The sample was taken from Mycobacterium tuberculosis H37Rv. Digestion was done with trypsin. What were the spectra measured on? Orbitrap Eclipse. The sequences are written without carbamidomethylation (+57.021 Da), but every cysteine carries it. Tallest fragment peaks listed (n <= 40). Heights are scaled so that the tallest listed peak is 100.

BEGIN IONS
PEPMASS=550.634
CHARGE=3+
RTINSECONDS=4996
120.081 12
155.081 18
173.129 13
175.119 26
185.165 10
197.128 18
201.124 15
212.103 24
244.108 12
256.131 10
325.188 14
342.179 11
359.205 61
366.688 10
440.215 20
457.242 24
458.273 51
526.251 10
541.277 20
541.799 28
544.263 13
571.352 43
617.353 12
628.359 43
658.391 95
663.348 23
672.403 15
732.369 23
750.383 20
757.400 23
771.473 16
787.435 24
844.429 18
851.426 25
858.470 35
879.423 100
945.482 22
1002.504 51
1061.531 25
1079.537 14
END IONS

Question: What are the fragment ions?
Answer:
y1	175.119
y3	359.205
y4	458.273
y5	571.352
y6	658.391
y7	771.473
b5	663.348
b6	750.383
b7	879.423
b7^2	440.215
b9	1079.537
y3-NH3	342.179
b6-H2O	732.369
b6-H2O^2	366.688
b9-H2O	1061.531
a7	851.426
int LS-CO	173.129
int VP	197.128
int LS	201.124

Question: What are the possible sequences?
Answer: RTYELSEISIVPSR (99%)